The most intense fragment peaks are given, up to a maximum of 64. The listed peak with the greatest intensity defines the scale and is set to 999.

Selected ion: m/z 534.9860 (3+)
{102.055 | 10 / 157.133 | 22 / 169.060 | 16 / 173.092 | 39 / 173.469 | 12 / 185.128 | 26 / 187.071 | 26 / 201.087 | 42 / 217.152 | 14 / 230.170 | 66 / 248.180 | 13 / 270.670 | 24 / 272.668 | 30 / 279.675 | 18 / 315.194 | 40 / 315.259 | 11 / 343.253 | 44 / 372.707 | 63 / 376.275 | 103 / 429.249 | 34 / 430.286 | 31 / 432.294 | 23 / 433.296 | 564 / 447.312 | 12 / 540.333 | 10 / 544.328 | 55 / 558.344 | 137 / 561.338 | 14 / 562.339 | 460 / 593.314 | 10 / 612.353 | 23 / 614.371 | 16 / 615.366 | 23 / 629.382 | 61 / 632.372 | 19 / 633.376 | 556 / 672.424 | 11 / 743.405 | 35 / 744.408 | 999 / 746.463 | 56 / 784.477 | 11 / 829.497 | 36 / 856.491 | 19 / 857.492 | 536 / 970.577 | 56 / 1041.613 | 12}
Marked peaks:
- immonium E, 102.055
- int. LA-CO, 157.133
- int. AE-CO, 173.092
- int. LA, 185.128
- int. AD, 187.071
- int. AE, 201.087
- y2²⁺, 217.152
- whole tag, 230.170
- y3-H2O²⁺, 272.668
- a1, 315.259
- b1, 343.253
- y1, 376.275
- b2, 430.286
- y2, 433.296
- b3-H2O, 540.333
- y3-H2O, 544.328
- b3, 558.344
- y3, 562.339
- b4-NH3, 612.353
- y4-H2O, 615.366
- b4, 629.382
- y4, 633.376
- b5, 744.408
- y5, 746.463
- a6, 829.497
- b6, 857.492
- b7, 970.577
- b8, 1041.613
Shortlist:
1. [+229.1629]-ISQADLLAEGK[+229.1629], probability 0.99
Modified residues: a TMT 6/10/11-plex tag on the N-terminus and a TMT 6/10/11-plex tag on K11; Calculated monoisotopic mass: 1601.9394 Da; Error: -2.0 ppm; Backbone bonds with an ion: 10 of 10; From protein: 5-methyltetrahydropteroyltriglutamate--homocysteine S-methyltransferase (CTHT_0023250, G0S4R4); Observed mass: 1601.936 Da; Stretches of unproven order: none

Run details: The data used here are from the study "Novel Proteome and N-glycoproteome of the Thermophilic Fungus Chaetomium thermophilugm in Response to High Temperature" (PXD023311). Sample organism: Thermochaetoides thermophila. Experimental condition: strain: CGMCC 3.17990; material: mycelium; medium: CCM medium; time: 3 days growth; temperature: 30, 50 and 55 °C mixed in one TMT set; fraction: 17. For digestion, trypsin was used. The instrument was Q Exactive Plus, and the fragmentation method was HCD.